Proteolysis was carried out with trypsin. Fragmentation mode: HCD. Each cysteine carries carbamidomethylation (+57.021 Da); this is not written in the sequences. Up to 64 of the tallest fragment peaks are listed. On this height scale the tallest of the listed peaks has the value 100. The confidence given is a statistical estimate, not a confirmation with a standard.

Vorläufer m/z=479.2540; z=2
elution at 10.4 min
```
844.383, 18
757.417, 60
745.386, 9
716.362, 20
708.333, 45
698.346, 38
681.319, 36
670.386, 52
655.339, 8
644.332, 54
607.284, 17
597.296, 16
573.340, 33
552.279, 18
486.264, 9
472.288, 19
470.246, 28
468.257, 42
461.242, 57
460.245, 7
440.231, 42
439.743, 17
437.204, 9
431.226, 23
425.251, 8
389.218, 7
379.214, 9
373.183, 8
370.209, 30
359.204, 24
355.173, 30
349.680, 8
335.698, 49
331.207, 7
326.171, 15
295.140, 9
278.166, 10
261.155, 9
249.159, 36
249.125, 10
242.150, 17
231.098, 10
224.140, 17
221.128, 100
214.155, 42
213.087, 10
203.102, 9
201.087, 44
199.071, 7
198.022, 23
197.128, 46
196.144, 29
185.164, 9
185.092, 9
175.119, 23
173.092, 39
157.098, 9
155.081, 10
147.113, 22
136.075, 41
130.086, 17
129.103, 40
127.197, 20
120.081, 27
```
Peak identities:
mz,ion
175.12,y1 +R
359.20,y3 +SP
472.29,y4 +I
573.34,y5 +T
670.39,y6 +P
335.70,y6^2+
757.42,y7 +S
379.21,y7^2+
201.09,b2 +AE
278.17,y5-H2O^2+
370.21,y7-H2O^2+
173.09,a2
470.25,prec-H2O^2+
Match: AESPTISPR (confident, 99%)
Precursor mass error: +0.8 ppm | Measured neutral mass: 956.493 Da | Termini: one end was not made by the enzyme